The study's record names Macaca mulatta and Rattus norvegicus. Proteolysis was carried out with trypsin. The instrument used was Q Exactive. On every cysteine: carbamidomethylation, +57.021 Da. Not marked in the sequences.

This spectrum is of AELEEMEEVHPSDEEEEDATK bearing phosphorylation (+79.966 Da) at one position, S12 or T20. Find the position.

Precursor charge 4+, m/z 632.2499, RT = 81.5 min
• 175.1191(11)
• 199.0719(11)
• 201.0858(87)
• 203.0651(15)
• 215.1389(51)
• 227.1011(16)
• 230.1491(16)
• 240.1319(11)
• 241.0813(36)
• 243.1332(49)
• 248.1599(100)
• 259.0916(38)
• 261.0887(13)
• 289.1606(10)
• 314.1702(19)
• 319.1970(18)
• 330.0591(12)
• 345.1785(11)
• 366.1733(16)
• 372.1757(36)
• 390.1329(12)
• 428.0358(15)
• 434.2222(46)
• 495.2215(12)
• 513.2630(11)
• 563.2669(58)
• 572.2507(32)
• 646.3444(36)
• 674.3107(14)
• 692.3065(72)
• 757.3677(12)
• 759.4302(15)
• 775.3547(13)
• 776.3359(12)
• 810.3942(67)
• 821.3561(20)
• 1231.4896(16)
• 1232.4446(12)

Assigned site S12: AELEEMEEVHPS(ph)DEEEEDATK. S12 fits y2 at 248.1599, y5 at 563.2669 and y6 at 692.3065; the alternative, T20, fails to.

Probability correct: 99%
Labelled peaks: y2 (248.1599), b2 (201.0858), y6 (692.3065), y5 (563.2669), int(EL-CO) (215.1389), int(EL) (243.1332), y4 (434.2222), int(EE) (259.0916), int(EE-H2O) (241.0813), int(ELE) (372.1757), b5 (572.2507), y7 (821.3561), b3 (314.1702), y3 (319.1970), int(EVH) (366.1733), y2-H2O (230.1491), y11-H3PO4 (1231.4896), int(EM) (261.0887), int(EEM) (390.1329), int(EEVH) (495.2215)